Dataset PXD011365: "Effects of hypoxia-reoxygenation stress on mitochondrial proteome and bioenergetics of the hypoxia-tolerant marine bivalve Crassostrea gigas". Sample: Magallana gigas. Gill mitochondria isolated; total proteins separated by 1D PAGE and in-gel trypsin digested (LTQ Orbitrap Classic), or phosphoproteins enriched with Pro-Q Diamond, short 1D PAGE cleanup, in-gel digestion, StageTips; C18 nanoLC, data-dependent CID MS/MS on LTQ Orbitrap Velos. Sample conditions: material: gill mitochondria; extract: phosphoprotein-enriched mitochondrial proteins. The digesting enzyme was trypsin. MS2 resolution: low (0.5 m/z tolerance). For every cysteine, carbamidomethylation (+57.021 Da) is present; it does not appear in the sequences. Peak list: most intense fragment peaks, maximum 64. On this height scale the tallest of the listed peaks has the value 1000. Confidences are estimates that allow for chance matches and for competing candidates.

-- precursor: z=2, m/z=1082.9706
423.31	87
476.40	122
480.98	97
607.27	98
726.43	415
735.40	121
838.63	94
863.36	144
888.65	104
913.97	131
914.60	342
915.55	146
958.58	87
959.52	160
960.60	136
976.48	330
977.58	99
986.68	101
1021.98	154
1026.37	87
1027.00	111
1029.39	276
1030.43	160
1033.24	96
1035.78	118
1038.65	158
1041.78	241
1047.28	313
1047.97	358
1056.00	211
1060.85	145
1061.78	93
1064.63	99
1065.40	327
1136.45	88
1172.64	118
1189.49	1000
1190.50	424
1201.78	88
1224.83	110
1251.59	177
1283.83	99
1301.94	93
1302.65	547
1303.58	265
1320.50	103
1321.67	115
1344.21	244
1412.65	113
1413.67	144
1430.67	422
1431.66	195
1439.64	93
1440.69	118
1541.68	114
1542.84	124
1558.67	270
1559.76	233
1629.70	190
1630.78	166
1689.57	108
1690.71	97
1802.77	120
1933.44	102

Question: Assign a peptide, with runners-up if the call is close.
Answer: {"LCDFAQQICDGMSYLESK": 0.99}

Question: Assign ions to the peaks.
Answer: 476.40 is y4; 607.27 is b5; 726.43 is y6; 735.40 is b6; 863.36 is b7; 914.60 is y8; 915.55 is y8 13C; 958.58 is b8-H2O; 959.52 is b8-NH3; 976.48 is b8; 977.58 is b8 13C; 1026.37 is y17^2; 1029.39 is y9; 1030.43 is y9 13C; 1136.45 is b9; 1189.49 is y10; 1190.50 is y10 13C; 1251.59 is b10; 1302.65 is y11; 1303.58 is y11 13C; 1412.65 is y12-H2O; 1413.67 is y12-NH3; 1430.67 is y12; 1431.66 is y12 13C; 1439.64 is b12; 1541.68 is y13-NH3; 1542.84 is y13-NH3 13C; 1558.67 is y13; 1559.76 is y13 13C; 1629.70 is y14; 1630.78 is y14 13C; 1689.57 is b14; 1690.71 is b14 13C; 1802.77 is b15

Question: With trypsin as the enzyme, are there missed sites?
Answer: No, none.

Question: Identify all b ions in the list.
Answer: b5, b6, b7, b8, b9, b10, b12, b14 and b15.

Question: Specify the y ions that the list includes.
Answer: y4, y6, y8, y9, y10, y11, y12, y13, y14 and y17.